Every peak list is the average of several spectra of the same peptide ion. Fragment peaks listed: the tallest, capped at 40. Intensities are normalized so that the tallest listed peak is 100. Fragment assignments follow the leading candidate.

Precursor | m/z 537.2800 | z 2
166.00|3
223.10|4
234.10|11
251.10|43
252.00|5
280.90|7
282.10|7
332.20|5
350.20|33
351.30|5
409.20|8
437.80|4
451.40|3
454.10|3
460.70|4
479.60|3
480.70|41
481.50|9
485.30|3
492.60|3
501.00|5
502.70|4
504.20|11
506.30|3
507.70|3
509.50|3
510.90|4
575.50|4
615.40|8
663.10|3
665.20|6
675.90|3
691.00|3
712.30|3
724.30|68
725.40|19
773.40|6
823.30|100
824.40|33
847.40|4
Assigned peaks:
mz,ion
409.20,y3
724.30,y5
823.30,y6
480.70,y7^2+
251.10,b2
350.20,b3
665.20,b5
234.10,b2-17
332.20,b3-18
223.10,a2
351.30,b3 13C
725.40,y5 13C
824.40,y6 13C
Candidate: IHVWEFSR - firm, 98%
PTMs: none | Formula: C51H72N14O12 | Matched intensity: 76% | Protein match: Probable glutamate--tRNA ligase, cytoplasmic (gus1, O13775) | Residues: 427-434 | Species: Schizosaccharomyces pombe

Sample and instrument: The sample is from Schizosaccharomyces pombe. The fragmentation method was CID. Fragments were measured at unit resolution, so match them within 0.5 m/z.